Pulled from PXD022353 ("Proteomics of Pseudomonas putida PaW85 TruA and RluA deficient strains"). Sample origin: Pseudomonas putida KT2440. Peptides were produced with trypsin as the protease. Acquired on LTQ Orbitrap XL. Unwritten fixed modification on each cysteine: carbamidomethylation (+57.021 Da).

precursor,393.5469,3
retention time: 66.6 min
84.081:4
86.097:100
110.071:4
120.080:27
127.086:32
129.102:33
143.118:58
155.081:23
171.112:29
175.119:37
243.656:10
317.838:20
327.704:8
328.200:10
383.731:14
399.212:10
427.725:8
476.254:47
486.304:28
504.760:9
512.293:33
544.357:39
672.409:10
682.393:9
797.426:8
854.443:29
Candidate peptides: {"VAGPGN(+0.98)GISHIR": "high"}
Formula: C50H83N17O16
Precursor error: -1.3 ppm
Share of listed intensity explained: 71%
Backbone bonds with an ion: 7 of 11
Protein match: Protein tas (tas, Q88N98)
Taxon: Pseudomonas putida
Observed mass: 1177.619 Da
Residues whose order the peaks leave open: V1-A2, G7-I8, S9-I11
Peak identities: 86.097: L/I immonium, 110.071: H immonium, 127.086: int GP-CO, 143.118: a2, 155.081: int GP, 171.112: b2, 175.119: y1, 317.838: y9 3+, 399.212: y7 2+, 427.725: y8 2+, 476.254: y9 2+, 504.760: y10 2+, 512.293: y4, 682.393: y6, 797.426: y7, 854.443: y8